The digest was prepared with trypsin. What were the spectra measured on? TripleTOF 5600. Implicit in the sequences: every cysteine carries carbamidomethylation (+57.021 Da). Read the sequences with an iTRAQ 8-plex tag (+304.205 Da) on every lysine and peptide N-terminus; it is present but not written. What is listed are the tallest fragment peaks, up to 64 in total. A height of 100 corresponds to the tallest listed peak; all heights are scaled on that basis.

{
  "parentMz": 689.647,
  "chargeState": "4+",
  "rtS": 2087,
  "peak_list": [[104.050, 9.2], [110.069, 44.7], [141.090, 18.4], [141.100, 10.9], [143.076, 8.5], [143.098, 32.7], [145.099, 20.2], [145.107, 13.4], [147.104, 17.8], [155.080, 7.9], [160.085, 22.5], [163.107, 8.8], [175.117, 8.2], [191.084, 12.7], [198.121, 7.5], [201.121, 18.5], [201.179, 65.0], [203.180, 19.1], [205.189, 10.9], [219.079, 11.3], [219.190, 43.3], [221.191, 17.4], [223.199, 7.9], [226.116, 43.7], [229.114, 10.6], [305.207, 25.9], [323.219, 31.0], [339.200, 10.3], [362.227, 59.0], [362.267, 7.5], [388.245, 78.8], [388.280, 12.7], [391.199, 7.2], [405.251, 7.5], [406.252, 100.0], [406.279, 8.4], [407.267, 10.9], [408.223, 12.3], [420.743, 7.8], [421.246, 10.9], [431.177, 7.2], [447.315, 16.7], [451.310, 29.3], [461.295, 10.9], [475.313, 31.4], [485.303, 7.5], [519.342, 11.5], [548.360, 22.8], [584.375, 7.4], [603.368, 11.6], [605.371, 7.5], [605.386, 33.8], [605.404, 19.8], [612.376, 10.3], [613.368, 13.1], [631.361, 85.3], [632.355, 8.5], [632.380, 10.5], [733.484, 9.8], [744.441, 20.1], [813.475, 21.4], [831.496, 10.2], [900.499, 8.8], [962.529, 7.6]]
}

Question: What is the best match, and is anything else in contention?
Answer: TPQISMSDIDLNVKGPK, very high, 99%

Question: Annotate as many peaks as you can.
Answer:
- 406.252: b(1)
- 631.361: b(3)
- 605.386: y(3)
- 475.313: a(2)
- 451.310: y(1)
- 305.207: tag ion
- 548.360: y(2)
- 813.475: b(5)-H2O
- 744.441: b(4)
- 603.368: a(3)
- 519.342: y(4)^2+
- 104.050: imm M
- 962.529: b(6)
- 485.303: b(2)-H2O